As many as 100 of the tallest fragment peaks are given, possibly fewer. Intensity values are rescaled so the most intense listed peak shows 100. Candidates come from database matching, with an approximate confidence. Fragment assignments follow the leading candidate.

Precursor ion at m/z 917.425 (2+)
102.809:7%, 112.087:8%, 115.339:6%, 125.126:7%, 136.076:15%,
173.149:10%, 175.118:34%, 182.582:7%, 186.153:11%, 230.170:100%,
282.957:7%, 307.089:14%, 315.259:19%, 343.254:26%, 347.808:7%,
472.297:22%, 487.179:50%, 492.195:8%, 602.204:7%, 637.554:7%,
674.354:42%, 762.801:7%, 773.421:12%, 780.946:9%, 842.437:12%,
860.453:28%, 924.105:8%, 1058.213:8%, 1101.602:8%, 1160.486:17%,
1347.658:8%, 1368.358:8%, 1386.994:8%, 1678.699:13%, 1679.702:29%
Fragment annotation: [(175.118, "y1 +R"), (487.179, "y3 +YC[Methylthio]"), (602.204, "y4 +D"), (1160.486, "y9"), (343.254, "b1 +[TMT6plex]-L"), (472.297, "b2 +E"), (674.354, "b4 +SD"), (773.421, "b5 +V"), (860.453, "b6 +S"), (1101.602, "b8 +IQ"), (1347.658, "b10 +MD"), (307.089, "y2-NH3"), (842.437, "b6-H2O"), (315.259, "a1"), (112.087, "immonium R-NH3"), (136.076, "immonium Y"), (230.170, "whole tag")]
Peptide candidates: {"[TMT6plex]-LESDVSIQMDYC[Methylthio]R": 0.99}
PTMs: a TMT 6/10/11-plex tag on the N-terminus and methylthio (MMTS) blocking on C12; Calculated mass: 1832.8310 Da; Intensity explained: 72%; Backbone bonds with an ion: 9 of 12; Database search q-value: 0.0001; Protein's organism: Oryctolagus cuniculus

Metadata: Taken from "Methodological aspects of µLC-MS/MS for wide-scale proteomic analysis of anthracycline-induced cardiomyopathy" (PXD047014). The biological material was derived from Oryctolagus cuniculus. Digest: trypsin. The instrument was Q Exactive, and the fragmentation method was HCD.